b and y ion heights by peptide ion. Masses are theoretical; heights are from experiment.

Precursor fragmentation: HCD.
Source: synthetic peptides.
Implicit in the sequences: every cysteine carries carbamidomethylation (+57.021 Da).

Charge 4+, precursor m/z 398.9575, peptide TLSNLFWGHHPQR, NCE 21
175.119|30 [y1] 200.619|30 [y3 2+] 215.139|130 [b2] 269.148|30 [y4 2+] 302.171|30 [b3]
306.488|40 [y7 3+] 337.678|130 [y5 2+] 355.511|60 [y8 3+] 366.188|290 [y6 2+] 400.230|200 [y3]
416.214|90 [b4] 459.228|999 [y7 2+] 497.925|60 [y12 3+] 529.298|190 [b5] 532.762|470 [y8 2+]
537.289|150 [y4] 589.304|160 [y9 2+] 646.326|40 [y10 2+] 674.348|20 [y5] 689.842|30 [y11 2+]
731.370|40 [y6]

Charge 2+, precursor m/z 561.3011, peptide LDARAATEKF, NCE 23
166.086|80 [y1] 294.181|280 [y2] 423.224|40 [y3] 478.762|120 [b9 2+] 524.271|40 [y4]
527.294|80 [b5] 598.331|240 [b6] 699.378|240 [b7] 828.421|999 [b8] 956.516|80 [b9]

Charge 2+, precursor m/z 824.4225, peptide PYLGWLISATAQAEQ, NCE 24
147.076|999 [y1] 261.123|80 [b2] 276.119|350 [y2] 347.156|310 [y3] 374.207|90 [b3]
431.229|40 [b4] 475.215|240 [y4] 546.252|180 [y5] 617.308|300 [b5] 647.299|280 [y6]
718.337|90 [y7] 730.392|579 [b6] 805.369|509 [y8] 843.476|989 [b7] 918.453|160 [y9]
930.508|160 [b8] 1001.545|150 [b9] 1031.537|100 [y10] 1102.593|150 [b10] 1173.630|110 [b11]
1301.689|270 [b12] 1372.726|270 [b13] 1387.722|50 [y13] 1501.769|340 [b14]

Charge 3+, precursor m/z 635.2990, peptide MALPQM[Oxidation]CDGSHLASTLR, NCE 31
175.119|50 [y1] 203.085|529 [b2] 316.169|150 [b3] 389.251|20 [y3] 399.235|50 [y7 2+]
471.262|110 [y9 2+] 476.283|100 [y4] 547.320|230 [y5] 608.791|60 [y11 2+] 660.404|140 [y6]
682.308|180 [y12 2+] 746.338|110 [y13 2+] 794.864|999 [y14 2+] 797.463|60 [y7] 851.406|70 [y15 2+]
884.495|10 [y8] 941.516|100 [y9] 1056.543|50 [y10] 1216.574|70 [y11] 1363.609|30 [y12]

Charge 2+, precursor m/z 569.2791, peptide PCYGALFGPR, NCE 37
175.119|40 [y1] 258.091|420 [b2] 272.172|30 [y2] 329.193|130 [y3] 421.154|30 [b3]
476.262|130 [y4] 549.213|20 [b5] 589.346|140 [y5] 660.383|110 [y6] 717.404|669 [y7]
880.468|999 [y8] 1040.498|879 [y9]

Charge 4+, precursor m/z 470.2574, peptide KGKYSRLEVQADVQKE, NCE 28
148.060|90 [y1] 186.124|20 [b2] 252.145|80 [y4 2+] 276.155|320 [y2] 309.658|40 [y5 2+]
314.219|10 [b3] 321.519|50 [b8 3+] 345.177|20 [y6 2+] 354.542|100 [b9 3+] 397.228|320 [b10 3+]
404.214|350 [y3] 417.253|10 [b7 2+] 420.907|40 [b11 3+] 459.249|130 [b12 3+] 481.775|370 [b8 2+]
503.282|370 [y4] 531.309|999 [b9 2+] 595.338|789 [b10 2+] 618.309|430 [y5] 630.857|280 [b11 2+]
688.370|480 [b12 2+] 689.346|390 [y6] 737.904|40 [b13 2+] 801.934|10 [b14 2+] 962.542|10 [b8]
1061.610|20 [b9]